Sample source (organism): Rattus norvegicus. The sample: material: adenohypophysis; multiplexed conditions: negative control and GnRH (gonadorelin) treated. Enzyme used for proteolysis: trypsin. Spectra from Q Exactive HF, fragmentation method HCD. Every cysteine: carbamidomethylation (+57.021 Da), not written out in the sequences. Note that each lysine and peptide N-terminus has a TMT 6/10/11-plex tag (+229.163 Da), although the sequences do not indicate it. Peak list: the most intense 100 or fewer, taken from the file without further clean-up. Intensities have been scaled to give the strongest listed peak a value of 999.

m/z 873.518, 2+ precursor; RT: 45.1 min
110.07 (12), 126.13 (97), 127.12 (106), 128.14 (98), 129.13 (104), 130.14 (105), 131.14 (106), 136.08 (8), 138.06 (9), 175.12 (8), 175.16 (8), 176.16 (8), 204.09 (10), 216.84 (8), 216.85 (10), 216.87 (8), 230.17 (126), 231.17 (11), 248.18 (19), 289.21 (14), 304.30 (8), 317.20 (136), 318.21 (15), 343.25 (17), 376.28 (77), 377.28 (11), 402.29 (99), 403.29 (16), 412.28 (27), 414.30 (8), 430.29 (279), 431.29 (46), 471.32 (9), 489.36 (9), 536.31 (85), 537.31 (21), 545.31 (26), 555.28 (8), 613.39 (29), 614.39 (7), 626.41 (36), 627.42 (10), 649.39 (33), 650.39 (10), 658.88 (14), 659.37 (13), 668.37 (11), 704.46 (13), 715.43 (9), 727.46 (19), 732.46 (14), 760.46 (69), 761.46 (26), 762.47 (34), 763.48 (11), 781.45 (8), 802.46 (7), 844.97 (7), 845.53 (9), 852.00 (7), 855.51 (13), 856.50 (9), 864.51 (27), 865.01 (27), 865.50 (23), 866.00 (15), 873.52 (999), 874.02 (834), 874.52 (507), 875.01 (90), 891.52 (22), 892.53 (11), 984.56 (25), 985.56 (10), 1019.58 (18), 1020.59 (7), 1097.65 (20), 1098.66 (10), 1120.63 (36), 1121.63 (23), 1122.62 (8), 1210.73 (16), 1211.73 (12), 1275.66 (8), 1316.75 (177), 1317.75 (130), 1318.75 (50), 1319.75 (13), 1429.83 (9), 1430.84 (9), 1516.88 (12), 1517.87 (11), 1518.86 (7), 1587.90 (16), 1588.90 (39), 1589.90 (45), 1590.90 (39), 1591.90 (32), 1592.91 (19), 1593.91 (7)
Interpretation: SIPVTQELICK
Certainty: firm, 99%
PTMs: only the fixed ones; Elemental formula: C72[13C]8H138N16[15N]2O22S; Calculated mass: 1745.0163 Da; Intensity explained: 86%; Cleavages seen: 9 of 10; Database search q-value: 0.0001; Organism: Rattus norvegicus
Peak labels:
126.13 tag reporter
127.12 tag reporter
128.14 tag reporter
129.13 tag reporter
130.14 tag reporter
131.14 tag reporter
230.17 cleaved tag
231.17 cleaved tag 13C
289.21 a1
317.20 b1
318.21 b1 13C
376.28 y1
377.28 y1 13C
402.29 a2
403.29 a2 13C
412.28 b2-H2O
430.29 b2
431.29 b2 13C
536.31 y2
537.31 y2 13C
626.41 b4
627.42 b4 13C
649.39 y3
650.39 y3 13C
658.88 y9²⁺
659.37 y9²⁺ 13C
715.43 y10²⁺
727.46 b5
762.47 y4
855.51 b6
864.51 p-H2O²⁺
865.01 p-H2O²⁺ 13C
865.50 p-H2O²⁺ 13C2
866.00 p-H2O²⁺ 13C3
873.52 p²⁺
874.02 p²⁺ 13C
874.52 p²⁺ 13C2
891.52 y5
984.56 b7
985.56 b7 13C
1019.58 y6
1020.59 y6 13C
1097.65 b8
1098.66 b8 13C
1120.63 y7
1121.63 y7 13C
1122.62 y7 13C2
1210.73 b9
1211.73 b9 13C
1316.75 y9
1317.75 y9 13C
1318.75 y9 13C2
1319.75 y9 13C3
1429.83 y10
1430.84 y10 13C